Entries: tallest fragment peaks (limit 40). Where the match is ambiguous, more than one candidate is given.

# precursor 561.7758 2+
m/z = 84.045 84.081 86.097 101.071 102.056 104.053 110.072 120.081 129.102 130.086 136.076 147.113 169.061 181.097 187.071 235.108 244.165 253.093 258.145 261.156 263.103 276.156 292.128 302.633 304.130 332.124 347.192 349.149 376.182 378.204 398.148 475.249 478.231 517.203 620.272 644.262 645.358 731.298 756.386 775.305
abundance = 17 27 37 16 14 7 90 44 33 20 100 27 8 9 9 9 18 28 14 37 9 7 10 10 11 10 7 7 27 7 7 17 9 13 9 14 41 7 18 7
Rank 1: EGYQGLVDGGK (99%)
Modified residues: none | Monoisotopic mass: 1121.5353 Da | Share of listed intensity explained: 61% | Bond coverage: 6 of 10 | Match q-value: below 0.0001 | From protein: ATP-dependent 6-phosphofructokinase (EmuJ_001128600, A0A068YG69) | Protein positions: 91-101 | Taxon: Echinococcus multilocularis | Stretches of unproven order: E1-G2, Y3-Q4, G5-L6
Identified fragments: 147.113: y1; 261.156: y3; 376.182: y4; 475.249: y5; 645.358: y7; 187.071: b2; 129.102: y1-H2O; 130.086: y1-NH3; 756.386: y8-NH3; 378.204: y8-H2O++; 169.061: b2-H2O; 332.124: b3-H2O; 517.203: b5-H2O; 102.056: a1; 292.128: internal YQ; 349.149: internal GYQ; 84.045: imm E-H2O; 84.081: imm K-NH3; 86.097: imm L/I; 101.071: imm Q; 136.076: imm Y

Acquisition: The sample was taken from Echinococcus multilocularis. Sample conditions: material: metacestode vesicle tissue; method: nanoLC C18, Q Exactive, data-dependent label-free. The digest was prepared with trypsin. The technique used to fragment the peptides was HCD.